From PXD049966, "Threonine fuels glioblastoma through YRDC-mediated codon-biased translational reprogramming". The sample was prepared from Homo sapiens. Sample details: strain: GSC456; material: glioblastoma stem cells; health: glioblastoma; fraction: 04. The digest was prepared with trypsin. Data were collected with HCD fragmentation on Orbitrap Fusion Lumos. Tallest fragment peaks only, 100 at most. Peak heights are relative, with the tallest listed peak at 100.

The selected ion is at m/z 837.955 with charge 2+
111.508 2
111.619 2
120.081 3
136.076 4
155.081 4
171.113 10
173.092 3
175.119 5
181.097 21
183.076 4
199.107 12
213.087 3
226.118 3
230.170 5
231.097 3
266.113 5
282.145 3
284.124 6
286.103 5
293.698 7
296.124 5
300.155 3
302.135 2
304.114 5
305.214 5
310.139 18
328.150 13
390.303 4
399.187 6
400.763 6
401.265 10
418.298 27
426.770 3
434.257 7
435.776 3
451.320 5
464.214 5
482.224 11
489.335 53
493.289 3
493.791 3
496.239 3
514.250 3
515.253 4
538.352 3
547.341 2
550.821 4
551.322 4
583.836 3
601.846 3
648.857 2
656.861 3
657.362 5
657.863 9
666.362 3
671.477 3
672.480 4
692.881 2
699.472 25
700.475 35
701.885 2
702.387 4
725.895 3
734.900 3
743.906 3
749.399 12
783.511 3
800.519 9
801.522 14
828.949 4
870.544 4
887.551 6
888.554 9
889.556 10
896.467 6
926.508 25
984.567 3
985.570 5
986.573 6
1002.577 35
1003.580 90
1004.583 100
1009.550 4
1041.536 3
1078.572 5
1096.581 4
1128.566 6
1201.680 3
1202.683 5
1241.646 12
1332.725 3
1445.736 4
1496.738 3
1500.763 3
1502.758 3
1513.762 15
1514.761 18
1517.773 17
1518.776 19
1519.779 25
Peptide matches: {"[+304.2071]-ELSDFISYLQR": "90%"}
Modifications: a TMTpro tag on the N-terminus | Molecular formula: C70[13C]7H120N16[15N]2O23 | Share of listed intensity explained: 12% | Measured neutral mass: 1673.895 Da
Annotation: Imm-F (120.081), Imm-Y (136.076), y1 (175.119), cleaved tag (305.214), b1 (434.257), b2 (547.341), y5 (666.362), b4 (749.399), parent-H2O^2 (828.949), b5 (896.467), y7 (926.508), b6 (1009.550), y8 (1041.536), b7-H2O (1078.572), b7 (1096.581), y9 (1128.566), y10 (1241.646)